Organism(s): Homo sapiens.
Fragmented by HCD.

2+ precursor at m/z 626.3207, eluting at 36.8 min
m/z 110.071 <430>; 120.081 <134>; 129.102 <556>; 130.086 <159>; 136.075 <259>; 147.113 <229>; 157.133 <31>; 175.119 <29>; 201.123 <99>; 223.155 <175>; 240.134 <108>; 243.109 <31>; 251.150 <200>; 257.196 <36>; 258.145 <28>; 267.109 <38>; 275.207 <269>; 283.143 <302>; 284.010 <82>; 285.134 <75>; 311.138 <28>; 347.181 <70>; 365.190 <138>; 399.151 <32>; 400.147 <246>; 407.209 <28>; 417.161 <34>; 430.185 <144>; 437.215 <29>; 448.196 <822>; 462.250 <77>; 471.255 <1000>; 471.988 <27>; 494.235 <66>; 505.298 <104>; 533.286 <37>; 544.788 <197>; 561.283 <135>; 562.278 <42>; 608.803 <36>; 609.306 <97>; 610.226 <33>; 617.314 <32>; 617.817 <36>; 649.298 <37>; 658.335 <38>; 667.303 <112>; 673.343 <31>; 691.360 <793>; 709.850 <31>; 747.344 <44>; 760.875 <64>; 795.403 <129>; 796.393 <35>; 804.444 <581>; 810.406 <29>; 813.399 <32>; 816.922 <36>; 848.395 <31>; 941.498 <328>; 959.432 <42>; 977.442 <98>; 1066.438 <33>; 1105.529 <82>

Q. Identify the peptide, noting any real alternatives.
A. YFHIGETEKK [firm]

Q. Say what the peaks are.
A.
y1: 147.113
y2: 275.207
y4: 505.298
y6: 691.360
y7: 804.444
y8: 941.498
y8++: 471.255
y9++: 544.788
b2: 311.138
b3: 448.196
b4: 561.283
b6: 747.344
b7: 848.395
b8: 977.442
b9: 1105.529
y1-H2O: 129.102
y1-NH3: 130.086
y2-H2O: 257.196
y6-H2O: 673.343
y8-H2O++: 462.250
b3-H2O: 430.185
b8-H2O: 959.432
a2: 283.143
a4: 533.286
precursor-H2O++: 617.314
internal-HI-CO: 223.155
internal-EK-H2O: 240.134
internal-HI: 251.150
internal-EK: 258.145
internal-FH: 285.134
internal-GETE: 417.161
internal-HIGE: 437.215
immonium H: 110.071
immonium F: 120.081
immonium Y: 136.075
precursor-H2O++ 13C: 617.817

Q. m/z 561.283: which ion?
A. m/z 561.283, ion b4, the first 4 residues (YFHI), charge 1+.

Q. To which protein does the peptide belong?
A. Transmembrane emp24 domain-containing protein 9 (TMED9, Q9BVK6), residues 39 to 48.

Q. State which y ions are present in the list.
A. y1, y2, y4, y6, y7, y8 and y9.

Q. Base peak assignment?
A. At m/z 471.255 the ion is y8++, which denotes the last 8 residues (HIGETEKK), charge 2+.